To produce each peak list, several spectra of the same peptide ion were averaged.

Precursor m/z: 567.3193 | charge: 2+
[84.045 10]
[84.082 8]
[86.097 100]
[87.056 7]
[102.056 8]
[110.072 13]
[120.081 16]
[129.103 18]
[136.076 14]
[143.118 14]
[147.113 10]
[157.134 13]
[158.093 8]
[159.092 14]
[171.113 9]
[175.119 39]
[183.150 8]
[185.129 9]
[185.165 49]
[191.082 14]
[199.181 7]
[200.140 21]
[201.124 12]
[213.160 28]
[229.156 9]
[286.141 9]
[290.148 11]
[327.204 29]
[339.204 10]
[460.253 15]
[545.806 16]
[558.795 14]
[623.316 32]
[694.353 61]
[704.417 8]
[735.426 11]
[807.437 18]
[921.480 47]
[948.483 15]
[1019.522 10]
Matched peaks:
175.119 → y1 +R
290.148 → y2 +D
460.253 → y4 +GI
623.316 → y5 +Y
694.353 → y6 +A
807.437 → y7 +I
921.480 → y8 +N
213.160 → b2 +VL
327.204 → b3 +N
158.093 → y1-NH3
185.165 → a2
143.118 → internal-GI-CO
157.134 → internal-IA-CO
171.113 → internal-GI
185.129 → internal-IA
286.141 → internal-GID
86.097 → imm. L/I
87.056 → imm. N
136.076 → imm. Y
Possible sequences:
1. VLNIAYGIDR 0.99
Modifications: none; Calculated mass: 1132.6241 Da; Bond coverage: 7 of 9; Stretches of unproven order: V1-L2, G7-I8

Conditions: The sample comes from Escherichia coli. The fragmentation method was HCD.